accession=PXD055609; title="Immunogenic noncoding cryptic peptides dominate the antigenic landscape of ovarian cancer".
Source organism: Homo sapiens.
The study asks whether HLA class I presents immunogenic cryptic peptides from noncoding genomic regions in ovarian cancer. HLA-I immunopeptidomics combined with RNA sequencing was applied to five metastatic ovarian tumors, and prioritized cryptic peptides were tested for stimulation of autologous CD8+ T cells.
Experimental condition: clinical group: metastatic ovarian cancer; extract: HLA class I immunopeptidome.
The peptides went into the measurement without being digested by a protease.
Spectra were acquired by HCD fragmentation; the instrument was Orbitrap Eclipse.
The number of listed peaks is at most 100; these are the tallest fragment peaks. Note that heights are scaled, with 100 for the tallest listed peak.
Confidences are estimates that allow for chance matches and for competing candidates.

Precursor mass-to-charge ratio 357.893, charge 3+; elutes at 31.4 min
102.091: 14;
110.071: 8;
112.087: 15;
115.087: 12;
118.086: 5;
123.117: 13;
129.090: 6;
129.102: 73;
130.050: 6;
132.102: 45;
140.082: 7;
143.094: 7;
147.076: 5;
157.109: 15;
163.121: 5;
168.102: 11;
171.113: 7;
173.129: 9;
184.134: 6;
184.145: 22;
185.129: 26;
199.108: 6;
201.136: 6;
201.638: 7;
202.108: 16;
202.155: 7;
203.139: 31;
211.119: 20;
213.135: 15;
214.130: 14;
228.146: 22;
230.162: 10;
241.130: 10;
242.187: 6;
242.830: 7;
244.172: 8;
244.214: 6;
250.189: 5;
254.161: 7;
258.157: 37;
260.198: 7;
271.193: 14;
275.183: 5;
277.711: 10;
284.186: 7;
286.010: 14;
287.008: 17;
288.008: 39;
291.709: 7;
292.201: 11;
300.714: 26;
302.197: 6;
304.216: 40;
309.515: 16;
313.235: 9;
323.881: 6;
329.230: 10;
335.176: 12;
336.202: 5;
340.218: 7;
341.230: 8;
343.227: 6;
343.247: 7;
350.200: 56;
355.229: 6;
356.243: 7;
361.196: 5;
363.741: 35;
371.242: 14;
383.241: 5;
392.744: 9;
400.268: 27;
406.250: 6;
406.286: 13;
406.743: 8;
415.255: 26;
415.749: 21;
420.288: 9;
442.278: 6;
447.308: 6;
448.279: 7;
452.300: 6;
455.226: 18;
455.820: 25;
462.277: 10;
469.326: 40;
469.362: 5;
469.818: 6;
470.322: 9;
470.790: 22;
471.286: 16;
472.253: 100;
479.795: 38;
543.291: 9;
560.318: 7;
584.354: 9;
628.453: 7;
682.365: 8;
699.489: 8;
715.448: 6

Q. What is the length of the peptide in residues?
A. 9 residues long.

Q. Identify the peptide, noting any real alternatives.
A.
1) RTVDARLKL - high, 99%

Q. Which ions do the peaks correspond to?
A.
  132.10 y1+
  260.20 y2+
  300.71 y5++
  715.45 y6+
  258.16 b2+
  472.25 b4+
  543.29 b5+
  350.20 b6++
  406.74 b7++
  470.79 b8++
  242.19 y2-H2O+
  292.20 y5-NH3++
  241.13 b2-NH3+
  455.23 b4-NH3+
  682.37 b6-NH3+
  462.28 b8-NH3++
  230.16 a2+
  329.23 a3+
  341.23 ARL internal
  469.33 ARLK internal
  112.09 immonium R-NH3

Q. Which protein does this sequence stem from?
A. Actin-related protein 3 (ACTR3, P61158), residues 341 to 349.

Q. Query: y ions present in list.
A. y1, y2, y5 and y6.

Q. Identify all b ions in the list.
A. b2, b4, b5, b6, b7 and b8.